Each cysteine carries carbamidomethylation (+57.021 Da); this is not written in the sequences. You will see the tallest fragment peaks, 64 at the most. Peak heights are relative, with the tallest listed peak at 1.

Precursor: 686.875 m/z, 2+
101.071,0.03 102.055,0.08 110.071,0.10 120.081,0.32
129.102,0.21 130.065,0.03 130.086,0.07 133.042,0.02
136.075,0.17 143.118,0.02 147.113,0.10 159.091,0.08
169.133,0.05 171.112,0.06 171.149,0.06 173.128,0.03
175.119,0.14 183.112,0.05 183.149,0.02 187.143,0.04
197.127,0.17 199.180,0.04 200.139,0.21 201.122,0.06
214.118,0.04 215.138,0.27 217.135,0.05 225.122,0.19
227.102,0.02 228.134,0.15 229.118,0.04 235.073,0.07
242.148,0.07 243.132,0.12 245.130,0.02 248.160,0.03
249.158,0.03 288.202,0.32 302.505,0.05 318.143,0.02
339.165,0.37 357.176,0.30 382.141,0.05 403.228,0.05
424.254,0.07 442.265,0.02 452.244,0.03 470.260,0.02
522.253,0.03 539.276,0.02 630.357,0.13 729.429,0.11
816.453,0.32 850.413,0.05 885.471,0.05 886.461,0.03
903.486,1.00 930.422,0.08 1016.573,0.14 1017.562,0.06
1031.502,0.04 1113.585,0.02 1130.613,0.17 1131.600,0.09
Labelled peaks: 175.119 = y1 +R | 288.202 = y2 +L | 403.228 = y3 +D | 630.357 = y5 +NL | 729.429 = y6 +V | 816.453 = y7 +S | 903.486 = y8 +S | 452.244 = y8++ | 1016.573 = y9 +I | 1130.613 = y10 +N | 243.132 = b2 +EL | 357.176 = b3 +N | 470.260 = b4 +I | 885.471 = y8-H2O | 886.461 = y8-NH3 | 1113.585 = y10-NH3 | 225.122 = b2-H2O | 339.165 = b3-H2O | 539.276 = b5-H2O | 102.055 = a1 | 215.138 = a2 | 442.265 = a4 | 173.128 = int(IS-CO) | 183.112 = int(IS-H2O) | 200.139 = int(LN-CO) | 201.122 = int(IS) | 214.118 = int(VN) | 228.134 = int(LN) | 229.118 = int(LD)
ID: ELNISSVNLDLR (prob. 99%)
PTMs: none
Elemental formula: C58H101N17O21
Calculated monoisotopic mass: 1371.7358 Da
Explained intensity: 65%
Cleavages seen: 9 of 11
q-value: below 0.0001
Measured neutral mass: 1371.735 Da

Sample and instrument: Source organism: Nasonia vitripennis. The digesting enzyme was trypsin. Analysis was carried out on Q Exactive HF.